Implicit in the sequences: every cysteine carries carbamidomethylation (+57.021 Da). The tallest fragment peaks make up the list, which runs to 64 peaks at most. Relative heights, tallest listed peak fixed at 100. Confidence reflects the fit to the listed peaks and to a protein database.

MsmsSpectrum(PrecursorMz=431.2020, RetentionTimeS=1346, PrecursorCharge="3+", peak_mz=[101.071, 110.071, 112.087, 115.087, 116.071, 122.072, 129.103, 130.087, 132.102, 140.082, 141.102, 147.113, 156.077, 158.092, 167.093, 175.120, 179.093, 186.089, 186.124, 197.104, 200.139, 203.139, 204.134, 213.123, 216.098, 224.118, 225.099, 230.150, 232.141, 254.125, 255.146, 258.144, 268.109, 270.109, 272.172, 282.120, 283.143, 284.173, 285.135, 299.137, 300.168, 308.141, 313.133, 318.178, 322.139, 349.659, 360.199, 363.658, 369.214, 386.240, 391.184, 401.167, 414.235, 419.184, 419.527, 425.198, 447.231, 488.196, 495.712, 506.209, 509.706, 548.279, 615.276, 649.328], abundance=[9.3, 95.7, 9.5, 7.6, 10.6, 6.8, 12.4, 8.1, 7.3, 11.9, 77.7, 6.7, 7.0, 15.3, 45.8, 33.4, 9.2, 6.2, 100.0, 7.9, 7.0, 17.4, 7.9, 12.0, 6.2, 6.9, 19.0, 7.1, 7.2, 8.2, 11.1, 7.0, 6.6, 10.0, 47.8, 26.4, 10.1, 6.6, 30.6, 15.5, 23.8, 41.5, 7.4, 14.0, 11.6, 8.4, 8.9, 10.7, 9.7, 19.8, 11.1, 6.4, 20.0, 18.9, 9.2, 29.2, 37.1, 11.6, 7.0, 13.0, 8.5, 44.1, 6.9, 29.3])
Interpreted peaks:
  175.120 y1
  232.141 y2
  360.199 y3
  447.231 y4
  224.118 y4++
  548.279 y5
  649.328 y6
  282.120 b3
  506.209 b5
  322.139 b6++
  158.092 y1-NH3
  401.167 b4-H2O
  488.196 b5-H2O
  313.133 b6-H2O++
  363.658 b7-H2O++
  254.125 a3
  425.198 parent-H2O+++
  101.071 imm. Q
  110.071 imm. H
  112.087 imm. R-NH3
Possible sequences:
* GSHHSHTTSQGR 0.99
Modifications: none
Molecular formula: C50H78N22O19
Theoretical neutral mass: 1290.5814 Da
Precursor mass error: +2.2 ppm
Bonds covered: 8 of 11
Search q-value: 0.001
Peptide ends: one end was not made by the enzyme

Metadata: Derived from Homo sapiens. Sample details: material: skin stratum corneum (tape strip); clinical group: actinic keratosis lesion. Proteins were digested with trypsin. Data were collected with HCD fragmentation on Q Exactive.